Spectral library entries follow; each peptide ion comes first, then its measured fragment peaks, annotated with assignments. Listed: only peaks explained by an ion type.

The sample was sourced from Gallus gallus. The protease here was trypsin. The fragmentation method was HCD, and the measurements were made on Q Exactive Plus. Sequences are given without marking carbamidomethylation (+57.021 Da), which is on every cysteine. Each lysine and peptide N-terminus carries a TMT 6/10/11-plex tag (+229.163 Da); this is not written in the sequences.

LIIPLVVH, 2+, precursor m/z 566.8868
110.071 568 imm(H)
156.076 999 y(1)
230.170 180 cleaved tag
237.133 51 y(2)-H2O
255.144 177 y(2)
310.211 65 internal PLV
315.258 92 a(1)
343.254 180 b(1)
456.336 473 b(2)
569.420 831 b(3)
666.475 64 b(4)
779.555 403 b(5)
850.626 82 a(6)
878.628 204 b(6)
How sure: very strong

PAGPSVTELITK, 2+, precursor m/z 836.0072
226.118 96 internal AGP
230.170 999 cleaved tag
370.264 157 a(2)
376.275 432 y(1)
398.260 352 b(2)
455.281 282 b(3)
477.321 306 y(2)
590.406 160 y(3)
639.369 81 b(5)
703.489 119 y(4)
710.440 75 a(6)
738.434 125 b(6)
827.002 88 precursor-H2O^2+
827.501 105 precursor-NH3^2+
933.580 147 y(6)
968.522 186 b(8)
1081.606 183 b(9)
1194.693 129 b(10)
1216.731 111 y(9)
1273.755 145 y(10)
How sure: very strong